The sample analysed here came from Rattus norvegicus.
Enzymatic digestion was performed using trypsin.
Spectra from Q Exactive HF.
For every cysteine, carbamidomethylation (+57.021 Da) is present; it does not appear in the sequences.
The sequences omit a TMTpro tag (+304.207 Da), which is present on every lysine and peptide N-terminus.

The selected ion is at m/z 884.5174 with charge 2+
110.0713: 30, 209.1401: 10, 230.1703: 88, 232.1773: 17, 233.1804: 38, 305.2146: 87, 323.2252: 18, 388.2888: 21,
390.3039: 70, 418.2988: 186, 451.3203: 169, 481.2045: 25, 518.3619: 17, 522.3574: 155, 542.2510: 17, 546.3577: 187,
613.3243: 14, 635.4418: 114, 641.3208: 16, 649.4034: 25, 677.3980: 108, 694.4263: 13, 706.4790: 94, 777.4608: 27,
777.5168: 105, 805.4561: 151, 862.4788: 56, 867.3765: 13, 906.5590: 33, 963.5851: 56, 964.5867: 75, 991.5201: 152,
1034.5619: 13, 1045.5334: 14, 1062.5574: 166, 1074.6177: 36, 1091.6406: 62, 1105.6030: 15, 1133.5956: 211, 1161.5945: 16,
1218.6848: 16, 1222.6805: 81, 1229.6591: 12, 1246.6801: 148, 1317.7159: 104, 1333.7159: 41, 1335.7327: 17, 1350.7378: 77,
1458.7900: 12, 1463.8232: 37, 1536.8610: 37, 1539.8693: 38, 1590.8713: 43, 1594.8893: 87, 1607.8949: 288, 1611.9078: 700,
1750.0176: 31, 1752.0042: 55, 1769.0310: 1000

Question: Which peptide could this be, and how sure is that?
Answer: {"LQMQGEAALAK": "99%"}

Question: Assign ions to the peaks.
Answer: 305.2146 -> intact tag | 390.3039 -> a1+ | 418.2988 -> b1+ | 451.3203 -> y1+ | 518.3619 -> a2+ | 522.3574 -> y2+ | 546.3577 -> b2+ | 635.4418 -> y3+ | 649.4034 -> a3+ | 677.3980 -> b3+ | 706.4790 -> y4+ | 777.4608 -> a4+ | 777.5168 -> y5+ | 805.4561 -> b4+ | 862.4788 -> b5+ | 906.5590 -> y6+ | 963.5851 -> y7+ | 991.5201 -> b6+ | 1034.5619 -> a7+ | 1045.5334 -> b7-NH3+ | 1062.5574 -> b7+ | 1074.6177 -> y8-NH3+ | 1091.6406 -> y8+ | 1105.6030 -> a8+ | 1133.5956 -> b8+ | 1218.6848 -> a9+ | 1222.6805 -> y9+ | 1229.6591 -> b9-NH3+ | 1246.6801 -> b9+ | 1317.7159 -> b10+ | 1333.7159 -> y10-NH3+ | 1350.7378 -> y10+

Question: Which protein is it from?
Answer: Mitochondrial uncoupling protein 4 (Slc25a27, Q9EPH5), residues 46 to 56.